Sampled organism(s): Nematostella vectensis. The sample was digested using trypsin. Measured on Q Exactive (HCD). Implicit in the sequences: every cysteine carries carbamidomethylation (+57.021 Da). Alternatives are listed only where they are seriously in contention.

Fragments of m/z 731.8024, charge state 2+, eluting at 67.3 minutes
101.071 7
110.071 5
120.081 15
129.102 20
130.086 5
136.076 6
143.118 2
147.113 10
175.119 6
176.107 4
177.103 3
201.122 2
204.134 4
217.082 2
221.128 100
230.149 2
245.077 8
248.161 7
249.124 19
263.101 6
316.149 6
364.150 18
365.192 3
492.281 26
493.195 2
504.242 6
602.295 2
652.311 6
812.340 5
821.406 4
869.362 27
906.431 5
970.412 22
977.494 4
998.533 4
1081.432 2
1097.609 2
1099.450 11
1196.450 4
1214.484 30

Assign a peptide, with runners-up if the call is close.
1. TFDETGCCPFTK (99%)

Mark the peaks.
imm. F (120.081), y(1)-H2O (129.102), y(1)-NH3 (130.086), y(1) (147.113), DE-CO internal (217.082), a(2) (221.128), y(2)-H2O (230.149), DE internal (245.077), y(2) (248.161), b(2) (249.124), FD internal (263.101), b(3) (364.150), y(4) (492.281), b(4) (493.195), y(5) (652.311), y(6) (812.340), y(7) (869.362), y(8) (970.412), y(9)-H2O (1081.432), y(9) (1099.450), y(10) (1214.484)